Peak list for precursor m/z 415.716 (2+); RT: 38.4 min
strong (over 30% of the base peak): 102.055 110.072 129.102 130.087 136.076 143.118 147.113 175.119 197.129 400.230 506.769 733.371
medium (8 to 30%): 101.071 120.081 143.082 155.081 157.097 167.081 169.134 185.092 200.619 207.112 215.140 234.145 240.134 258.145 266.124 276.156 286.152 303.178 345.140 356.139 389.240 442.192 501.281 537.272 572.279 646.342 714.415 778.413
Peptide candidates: {"PSAADIEK": "almost certain, 99%"}
Modifications: none; Elemental formula: C35H59N9O14; Theoretical neutral mass: 829.4181 Da; Cleavages seen: 5 of 7; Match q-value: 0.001; Protein match: Large ribosomal subunit protein P2 (DPMN_033989, A0A9D4M6P6); Location: 18-25; Observed mass: 829.417 Da; Cleavage: one end was not made by the enzyme; Order not fixed by the main ion series: A3-D5
Peaks accounted for:
102.055: Imm-E
129.102: y1-H2O
130.087: y1-NH3
147.113: y1
157.097: a2
167.081: b2-H2O
185.092: b2
258.145: y2-H2O
276.156: y2
345.140: internal SAAD
389.240: y3
442.192: b5
537.272: b6-H2O
646.342: y6
733.371: y7

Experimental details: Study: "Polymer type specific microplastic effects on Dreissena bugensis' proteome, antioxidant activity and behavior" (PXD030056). This one is from Dreissena rostriformis bugensis. Conditions of this sample: material: digestive gland. The protease used was trypsin. Analysis was carried out on Q Exactive HF-X.